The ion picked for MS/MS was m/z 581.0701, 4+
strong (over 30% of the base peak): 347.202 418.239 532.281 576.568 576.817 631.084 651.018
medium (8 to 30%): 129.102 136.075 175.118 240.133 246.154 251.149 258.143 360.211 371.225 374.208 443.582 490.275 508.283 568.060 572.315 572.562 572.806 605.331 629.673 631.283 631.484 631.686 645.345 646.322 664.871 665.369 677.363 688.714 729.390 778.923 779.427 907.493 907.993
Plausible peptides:
  EKLHGTVVEGRKIEVNNATAR (confidence 99%)
PTMs: none; Monoisotopic mass: 2320.2611 Da; Backbone bonds with an ion: 12 of 20; Observed mass: 2320.251 Da
Interpreted peaks:
ion	m/z
y1	175.118
b2-H2O	240.133
y2	246.154
int LH	251.149
b2	258.143
y3	347.202
b3	371.225
b7-H2O²⁺	374.208
y4	418.239
y12³⁺	443.582
b4-H2O	490.275
b4	508.283
y5	532.281
precursor-H2O⁴⁺	576.568
precursor-NH3⁴⁺	576.817
y17³⁺	605.331
y6	646.322
y18³⁺	651.018
y12²⁺	664.871
y12²⁺ iso1	665.369
y19³⁺	688.714
y13²⁺	729.390
y14²⁺	778.923
y14²⁺ iso1	779.427
y17²⁺	907.493
y17²⁺ iso1	907.993

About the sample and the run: Organism of origin: Homo sapiens. Digestion: trypsin. Fragmented by HCD.